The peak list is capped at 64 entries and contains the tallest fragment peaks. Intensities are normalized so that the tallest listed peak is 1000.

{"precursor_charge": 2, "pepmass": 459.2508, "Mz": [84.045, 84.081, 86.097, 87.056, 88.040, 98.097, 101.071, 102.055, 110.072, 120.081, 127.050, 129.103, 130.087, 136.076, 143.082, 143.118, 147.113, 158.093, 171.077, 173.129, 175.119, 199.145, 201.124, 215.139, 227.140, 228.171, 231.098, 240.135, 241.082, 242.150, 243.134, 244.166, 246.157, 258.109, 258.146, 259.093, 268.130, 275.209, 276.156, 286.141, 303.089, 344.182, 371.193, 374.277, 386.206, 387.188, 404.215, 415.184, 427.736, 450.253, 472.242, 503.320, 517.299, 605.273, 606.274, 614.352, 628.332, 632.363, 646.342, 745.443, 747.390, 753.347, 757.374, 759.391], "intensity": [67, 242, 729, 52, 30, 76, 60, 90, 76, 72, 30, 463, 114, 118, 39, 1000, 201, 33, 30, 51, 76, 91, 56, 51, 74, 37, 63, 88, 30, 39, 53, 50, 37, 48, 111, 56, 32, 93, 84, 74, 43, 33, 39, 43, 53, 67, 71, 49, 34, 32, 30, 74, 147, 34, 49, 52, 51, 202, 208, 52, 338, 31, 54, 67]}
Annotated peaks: none made
Candidate: unknown
Observed mass: 916.487 Da

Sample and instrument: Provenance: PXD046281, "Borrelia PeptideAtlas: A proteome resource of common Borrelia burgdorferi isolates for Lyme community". Sample from Borreliella burgdorferi. The sample: run type: fraction series; strain: B31-5A4; extract: total proteome, high pH reversed-phase fractionation; fraction: fraction 6.